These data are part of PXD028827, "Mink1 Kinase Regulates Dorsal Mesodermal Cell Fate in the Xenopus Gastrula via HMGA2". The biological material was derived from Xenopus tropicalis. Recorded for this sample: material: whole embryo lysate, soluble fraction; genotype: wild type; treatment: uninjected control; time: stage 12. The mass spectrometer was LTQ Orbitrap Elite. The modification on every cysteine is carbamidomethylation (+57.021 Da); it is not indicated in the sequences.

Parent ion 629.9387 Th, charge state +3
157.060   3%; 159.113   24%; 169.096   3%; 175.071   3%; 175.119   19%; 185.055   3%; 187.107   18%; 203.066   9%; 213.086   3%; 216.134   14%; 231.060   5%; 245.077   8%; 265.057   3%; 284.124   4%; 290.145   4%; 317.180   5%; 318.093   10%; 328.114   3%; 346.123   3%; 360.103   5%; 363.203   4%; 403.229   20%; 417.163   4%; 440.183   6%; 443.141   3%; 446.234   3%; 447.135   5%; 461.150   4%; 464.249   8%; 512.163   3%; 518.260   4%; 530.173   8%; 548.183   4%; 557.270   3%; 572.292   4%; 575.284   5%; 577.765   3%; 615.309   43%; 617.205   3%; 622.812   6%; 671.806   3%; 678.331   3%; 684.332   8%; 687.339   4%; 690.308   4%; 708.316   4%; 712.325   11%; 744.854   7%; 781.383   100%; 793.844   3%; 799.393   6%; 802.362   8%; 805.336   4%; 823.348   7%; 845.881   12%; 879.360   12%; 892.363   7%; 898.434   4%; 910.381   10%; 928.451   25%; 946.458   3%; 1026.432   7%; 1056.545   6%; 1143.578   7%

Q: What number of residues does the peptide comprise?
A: The peptide is 16 residues long.

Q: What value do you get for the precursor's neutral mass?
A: In daltons, 1886.794, from (m/z − 1.00728) × 3.

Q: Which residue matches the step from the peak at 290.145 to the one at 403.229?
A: A residue mass of 113.084, that of leucine or isoleucine (L/I), matches the observed gap of 113.084.

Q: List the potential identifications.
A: VSDDETSKFPS[Phospho]PDLDR
Est. probability: 0.99

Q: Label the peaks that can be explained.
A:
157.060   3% ?; 159.113   24% a(2); 169.096   3% b(2)-H2O; 175.071   3% SD-CO internal; 175.119   19% y(1); 185.055   3% SD-H2O internal; 187.107   18% b(2); 203.066   9% SD internal; 213.086   3% PD internal; 216.134   14% SK internal; 231.060   5% DD internal; 245.077   8% DE internal; 265.057   3% PS[Phospho] internal; 284.124   4% b(3)-H2O; 290.145   4% y(2); 317.180   5% TSK internal; 318.093   10% SDD internal; 328.114   3% DET-H2O internal; 346.123   3% DET internal; 360.103   5% DDE internal; 363.203   4% SKF internal; 403.229   20% y(3); 417.163   4% b(4); 440.183   6% y(7)^2; 443.141   3% ?; 446.234   3% ?; 447.135   5% SDDE internal; 461.150   4% DDET internal; 464.249   8% TSKF internal; 512.163   3% ?; 518.260   4% y(4); 530.173   8% ?; 548.183   4% ?; 557.270   3% ?; 572.292   4% y(10)-H3PO4^2; 575.284   5% ?; 577.765   3% y(9)^2; 615.309   43% y(5); 617.205   3% ?; 622.812   6% y(11)-H3PO4^2; 671.806   3% y(11)^2; 678.331   3% ?; 684.332   8% y(6)-H3PO4; 687.339   4% y(12)-H3PO4^2; 690.308   4% ?; 708.316   4% ?; 712.325   11% ?; 744.854   7% y(13)-H3PO4^2; 781.383   100% y(7)-H3PO4; 793.844   3% y(13)^2; 799.393   6% ?; 802.362   8% y(14)-H3PO4^2; 805.336   4% ?; 823.348   7% ?; 845.881   12% y(15)-H3PO4^2; 879.360   12% y(7); 892.363   7% ?; 898.434   4% ?; 910.381   10% ?; 928.451   25% y(8)-H3PO4; 946.458   3% ?; 1026.432   7% y(8); 1056.545   6% y(9)-H3PO4; 1143.578   7% y(10)-H3PO4

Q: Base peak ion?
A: m/z 781.383 is y(7)-H3PO4: the last 7 residues (PSPDLDR), charge 1+ after loss of phosphoric acid.

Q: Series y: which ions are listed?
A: y1, y2, y3, y4, y5, y7, y8, y9, y11 and y13.